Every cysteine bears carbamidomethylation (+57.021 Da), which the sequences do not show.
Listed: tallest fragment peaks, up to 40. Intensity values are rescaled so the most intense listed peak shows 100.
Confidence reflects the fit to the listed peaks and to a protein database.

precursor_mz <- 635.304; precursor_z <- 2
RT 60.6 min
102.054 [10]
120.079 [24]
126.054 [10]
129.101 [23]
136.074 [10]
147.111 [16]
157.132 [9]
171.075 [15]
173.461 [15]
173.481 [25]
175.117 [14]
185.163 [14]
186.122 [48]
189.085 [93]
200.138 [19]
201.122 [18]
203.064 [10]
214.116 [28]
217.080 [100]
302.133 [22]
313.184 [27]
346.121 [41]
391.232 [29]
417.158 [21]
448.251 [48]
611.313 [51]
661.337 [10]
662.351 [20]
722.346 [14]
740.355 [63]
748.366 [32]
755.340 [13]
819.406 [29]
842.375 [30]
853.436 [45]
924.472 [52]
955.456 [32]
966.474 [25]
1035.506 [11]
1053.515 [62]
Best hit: SEEAIEYGPFK
Confidence: 99%
Modified residues: none | Elemental formula: C58H84N12O20 | Intensity explained: 60% | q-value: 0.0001 | Observed mass: 1268.593 Da | Stretches of unproven order: S1-E2, P9-F10
Ions assigned:
102.054 [10] "Imm-E"
120.079 [24] "Imm-F"
126.054 [10] "unassigned"
129.101 [23] "y1-H2O"
136.074 [10] "Imm-Y"
147.111 [16] "y1"
157.132 [9] "unassigned"
171.075 [15] "unassigned"
173.461 [15] "unassigned"
173.481 [25] "unassigned"
175.117 [14] "unassigned"
185.163 [14] "unassigned"
186.122 [48] "unassigned"
189.085 [93] "a2"
200.138 [19] "unassigned"
201.122 [18] "unassigned"
203.064 [10] "unassigned"
214.116 [28] "unassigned"
217.080 [100] "b2"
302.133 [22] "unassigned"
313.184 [27] "unassigned"
346.121 [41] "b3"
391.232 [29] "y3"
417.158 [21] "b4"
448.251 [48] "y4"
611.313 [51] "y5"
661.337 [10] "unassigned"
662.351 [20] "unassigned"
722.346 [14] "y6-H2O"
740.355 [63] "y6"
748.366 [32] "unassigned"
755.340 [13] "unassigned"
819.406 [29] "unassigned"
842.375 [30] "unassigned"
853.436 [45] "y7"
924.472 [52] "y8"
955.456 [32] "unassigned"
966.474 [25] "unassigned"
1035.506 [11] "y9-H2O"
1053.515 [62] "y9"

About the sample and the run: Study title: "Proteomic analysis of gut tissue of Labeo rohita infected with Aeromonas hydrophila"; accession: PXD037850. Sampled organism(s): Labeo rohita. Conditions of this sample: material: intestine tissue; treatment: vehicle (PBS injection); time: 48 hours post infection. Digest: trypsin. The instrument was Orbitrap Fusion, and the fragmentation method was HCD.